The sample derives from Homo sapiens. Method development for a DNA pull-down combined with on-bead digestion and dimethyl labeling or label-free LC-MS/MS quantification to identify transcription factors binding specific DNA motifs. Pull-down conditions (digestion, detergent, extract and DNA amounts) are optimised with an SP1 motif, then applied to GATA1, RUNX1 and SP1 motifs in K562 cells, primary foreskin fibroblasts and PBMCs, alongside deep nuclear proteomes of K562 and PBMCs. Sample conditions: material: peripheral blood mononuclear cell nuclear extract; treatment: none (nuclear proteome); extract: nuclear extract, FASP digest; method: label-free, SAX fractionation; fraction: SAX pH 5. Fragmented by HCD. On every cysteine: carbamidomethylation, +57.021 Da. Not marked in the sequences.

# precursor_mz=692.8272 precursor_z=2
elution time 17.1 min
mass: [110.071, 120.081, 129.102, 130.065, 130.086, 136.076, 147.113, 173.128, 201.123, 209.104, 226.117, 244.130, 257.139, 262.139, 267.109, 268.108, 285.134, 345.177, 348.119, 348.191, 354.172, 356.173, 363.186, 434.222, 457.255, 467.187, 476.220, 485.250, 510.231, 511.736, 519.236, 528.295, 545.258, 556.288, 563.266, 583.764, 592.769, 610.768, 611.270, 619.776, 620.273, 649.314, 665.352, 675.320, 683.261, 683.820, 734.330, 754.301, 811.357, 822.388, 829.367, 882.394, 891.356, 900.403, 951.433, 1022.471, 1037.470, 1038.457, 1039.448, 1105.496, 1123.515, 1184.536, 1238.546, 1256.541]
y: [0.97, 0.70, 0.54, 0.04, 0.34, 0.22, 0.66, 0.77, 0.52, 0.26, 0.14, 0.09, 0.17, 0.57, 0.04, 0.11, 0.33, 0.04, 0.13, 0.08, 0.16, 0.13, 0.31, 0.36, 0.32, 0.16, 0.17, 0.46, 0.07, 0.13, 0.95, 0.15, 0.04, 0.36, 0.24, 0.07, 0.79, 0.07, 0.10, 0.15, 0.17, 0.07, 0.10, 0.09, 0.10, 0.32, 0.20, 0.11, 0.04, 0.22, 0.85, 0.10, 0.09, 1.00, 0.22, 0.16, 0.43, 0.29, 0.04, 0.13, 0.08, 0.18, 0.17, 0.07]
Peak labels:
| m/z | ion |
|---|---|
| 110.071 | imm. H |
| 120.081 | imm. F |
| 129.102 | y1-H2O |
| 130.086 | y1-NH3 |
| 147.113 | y1 |
| 173.128 | a2 |
| 201.123 | b2 |
| 209.104 | internal HA |
| 244.130 | y2-H2O |
| 257.139 | internal FH-CO |
| 262.139 | y2 |
| 267.109 | internal HE |
| 285.134 | internal FH |
| 345.177 | y3-H2O |
| 348.191 | b3 |
| 356.173 | internal FHA |
| 363.186 | y3 |
| 434.222 | y4 |
| 457.255 | a4 |
| 467.187 | internal AHEE |
| 476.220 | b8²⁺ |
| 485.250 | b4 |
| 510.231 | y9-H2O²⁺ |
| 511.736 | b9²⁺ |
| 519.236 | y9²⁺ |
| 528.295 | a5 |
| 545.258 | y5-H2O |
| 556.288 | b5 |
| 563.266 | y5 |
| 583.764 | y10-H2O²⁺ |
| 592.769 | y10²⁺ |
| 610.768 | b11-H2O²⁺ |
| 611.270 | b11-H2O²⁺ M+1 |
| 619.776 | b11²⁺ |
| 620.273 | b11²⁺ M+1 |
| 649.314 | y11²⁺ |
| 683.820 | precursor-H2O²⁺ |
| 811.357 | y7-H2O |
| 822.388 | b7 |
| 829.367 | y7 |
| 882.394 | y8-H2O |
| 900.403 | y8 |
| 951.433 | b8 |
| 1022.471 | b9 |
| 1037.470 | y9 |
| 1105.496 | b10-H2O |
| 1123.515 | b10 |
| 1184.536 | y10 |
| 1238.546 | b11 |
Possible peptides:
#1 SLFHAHEEATDK (confidence 99%)
Molecular formula: C60H89N17O21 | Calculated monoisotopic mass: 1383.6419 Da | Mass error: -1.5 ppm | Intensity explained: 89% | Protein match: Dedicator of cytokinesis protein 2 (DOCK2, Q92608) | Measured neutral mass: 1383.640 Da | Order not fixed by the main ion series: H6-E7